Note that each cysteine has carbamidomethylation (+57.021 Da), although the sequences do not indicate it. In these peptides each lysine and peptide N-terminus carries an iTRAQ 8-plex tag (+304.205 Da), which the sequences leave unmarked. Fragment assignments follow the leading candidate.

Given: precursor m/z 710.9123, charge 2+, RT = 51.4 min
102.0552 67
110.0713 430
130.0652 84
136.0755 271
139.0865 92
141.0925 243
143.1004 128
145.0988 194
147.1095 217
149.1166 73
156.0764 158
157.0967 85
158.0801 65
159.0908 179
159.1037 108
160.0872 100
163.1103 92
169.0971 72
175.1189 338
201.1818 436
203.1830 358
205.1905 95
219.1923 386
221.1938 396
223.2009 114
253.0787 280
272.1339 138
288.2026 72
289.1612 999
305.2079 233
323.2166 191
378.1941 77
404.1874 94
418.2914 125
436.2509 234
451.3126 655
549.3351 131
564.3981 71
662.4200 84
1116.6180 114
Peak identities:
102.0552,Imm-E
175.1189,y1
272.1339,y2-NH3
289.1612,y2
404.1874,y3
436.2509,b1
549.3351,b2
662.4200,b3
First choice: MILLEIN(deam)NR [98%]
Mods: deamidation on N7
Monoisotopic mass: 1419.8062 Da
Error: +2.7 ppm
Backbone bonds with an ion: 6 of 8
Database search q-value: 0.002

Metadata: The biological material was derived from Penaeus vannamei. Experimental condition: material: hepatopancreas; treatment: white spot syndrome virus infection; time: 12 h post infection. Proteins were subjected to digestion with trypsin. Which instrument? Q Exactive HF.